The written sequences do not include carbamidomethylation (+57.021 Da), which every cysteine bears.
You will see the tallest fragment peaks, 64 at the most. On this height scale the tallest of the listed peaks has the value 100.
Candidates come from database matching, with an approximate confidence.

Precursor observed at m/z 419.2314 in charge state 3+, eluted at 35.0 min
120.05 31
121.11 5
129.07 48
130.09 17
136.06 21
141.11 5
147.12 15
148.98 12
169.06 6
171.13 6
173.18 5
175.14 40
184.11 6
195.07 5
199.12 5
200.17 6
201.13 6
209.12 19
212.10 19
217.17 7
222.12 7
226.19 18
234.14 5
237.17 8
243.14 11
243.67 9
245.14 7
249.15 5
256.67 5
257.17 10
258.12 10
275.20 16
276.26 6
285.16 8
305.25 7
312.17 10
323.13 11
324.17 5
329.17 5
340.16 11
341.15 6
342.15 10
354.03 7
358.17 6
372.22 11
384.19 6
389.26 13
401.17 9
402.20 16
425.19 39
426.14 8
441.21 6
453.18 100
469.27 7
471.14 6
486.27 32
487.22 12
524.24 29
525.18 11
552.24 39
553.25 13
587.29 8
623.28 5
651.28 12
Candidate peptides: {"EGFHVVTPNKK": "confident, 99%"}
Elemental formula: C57H90N16O16; Theoretical neutral mass: 1254.6721 Da; Taxon: Escherichia coli; Observed mass: 1254.672 Da; Order not shown by the fragments: E1-H4
Assigned peaks:
120.05 31 imm. F
121.11 5 ?
129.07 48 y1-18
130.09 17 ?
136.06 21 ?
141.11 5 ?
147.12 15 y1
148.98 12 ?
169.06 6 b2-18
171.13 6 ?
173.18 5 ?
175.14 40 ?
184.11 6 ?
195.07 5 ?
199.12 5 ?
200.17 6 ?
201.13 6 ?
209.12 19 ?
212.10 19 ?
217.17 7 ?
222.12 7 ?
226.19 18 ?
234.14 5 ?
237.17 8 ?
243.14 11 ?
243.67 9 y4(2+)
245.14 7 ?
249.15 5 ?
256.67 5 ?
257.17 10 ?
258.12 10 ?
275.20 16 y2
276.26 6 ?
285.16 8 ?
305.25 7 ?
312.17 10 ?
323.13 11 ?
324.17 5 ?
329.17 5 ?
340.16 11 ?
341.15 6 ?
342.15 10 ?
354.03 7 ?
358.17 6 ?
372.22 11 y3-17
384.19 6 ?
389.26 13 y3
401.17 9 ?
402.20 16 ?
425.19 39 b8-18(2+)
426.14 8 ?
441.21 6 ?
453.18 100 ?
469.27 7 ?
471.14 6 b4
486.27 32 y4
487.22 12 y4 isotope
524.24 29 ?
525.18 11 ?
552.24 39 ?
553.25 13 ?
587.29 8 y5
623.28 5 ?
651.28 12 b6-18

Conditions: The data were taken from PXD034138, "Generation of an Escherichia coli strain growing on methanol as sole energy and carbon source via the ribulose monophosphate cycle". Origin (species): Escherichia coli. Recorded for this sample: material: cells. The protease used was trypsin. MS/MS acquired on Orbitrap Fusion Lumos. Fragment masses are of low resolution, good to about 0.5 m/z.